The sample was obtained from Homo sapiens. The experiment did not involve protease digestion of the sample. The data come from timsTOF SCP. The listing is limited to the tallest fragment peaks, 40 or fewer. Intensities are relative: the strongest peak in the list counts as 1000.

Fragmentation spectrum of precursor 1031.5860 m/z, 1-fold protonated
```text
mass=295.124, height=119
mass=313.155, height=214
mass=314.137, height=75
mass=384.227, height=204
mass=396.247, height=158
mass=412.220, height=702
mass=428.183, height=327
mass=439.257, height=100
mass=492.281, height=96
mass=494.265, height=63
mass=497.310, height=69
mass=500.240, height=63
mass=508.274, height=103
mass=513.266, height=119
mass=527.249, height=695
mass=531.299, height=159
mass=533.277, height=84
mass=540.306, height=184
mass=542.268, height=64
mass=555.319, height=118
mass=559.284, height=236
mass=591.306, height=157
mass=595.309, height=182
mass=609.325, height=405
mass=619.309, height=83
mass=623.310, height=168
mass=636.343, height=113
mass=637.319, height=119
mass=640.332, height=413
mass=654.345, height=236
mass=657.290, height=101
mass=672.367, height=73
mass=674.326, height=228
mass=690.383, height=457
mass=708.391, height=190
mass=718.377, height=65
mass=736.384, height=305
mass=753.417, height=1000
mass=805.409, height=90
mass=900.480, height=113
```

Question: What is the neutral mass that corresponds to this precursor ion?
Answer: It is 1030.579 Da, since (m/z − 1.00728) × 1 gives that value.

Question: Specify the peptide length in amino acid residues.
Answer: Its length is 9 residues.

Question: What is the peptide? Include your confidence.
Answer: LLDPTNVFI
Confidence: 0.99

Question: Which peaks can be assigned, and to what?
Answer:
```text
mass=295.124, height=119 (?)
mass=313.155, height=214 (internal-PTN)
mass=314.137, height=75 (internal-DPT)
mass=384.227, height=204 (?)
mass=396.247, height=158 (?)
mass=412.220, height=702 (internal-PTNV)
mass=428.183, height=327 (internal-DPTN)
mass=439.257, height=100 (b4)
mass=492.281, height=96 (y4)
mass=494.265, height=63 (?)
mass=497.310, height=69 (?)
mass=500.240, height=63 (?)
mass=508.274, height=103 (?)
mass=513.266, height=119 (?)
mass=527.249, height=695 (?)
mass=531.299, height=159 (?)
mass=533.277, height=84 (?)
mass=540.306, height=184 (b5)
mass=542.268, height=64 (?)
mass=555.319, height=118 (?)
mass=559.284, height=236 (internal-PTNVF)
mass=591.306, height=157 (?)
mass=595.309, height=182 (?)
mass=609.325, height=405 (?)
mass=619.309, height=83 (?)
mass=623.310, height=168 (?)
mass=636.343, height=113 (b6-H2O)
mass=637.319, height=119 (b6-NH3)
mass=640.332, height=413 (?)
mass=654.345, height=236 (b6)
mass=657.290, height=101 (?)
mass=672.367, height=73 (y6-H2O)
mass=674.326, height=228 (?)
mass=690.383, height=457 (y6)
mass=708.391, height=190 (?)
mass=718.377, height=65 (?)
mass=736.384, height=305 (b7-NH3)
mass=753.417, height=1000 (b7)
mass=805.409, height=90 (y7)
mass=900.480, height=113 (b8)
```

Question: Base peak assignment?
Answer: m/z 753.417: b7, the first 7 residues (LLDPTNV), charge 1+.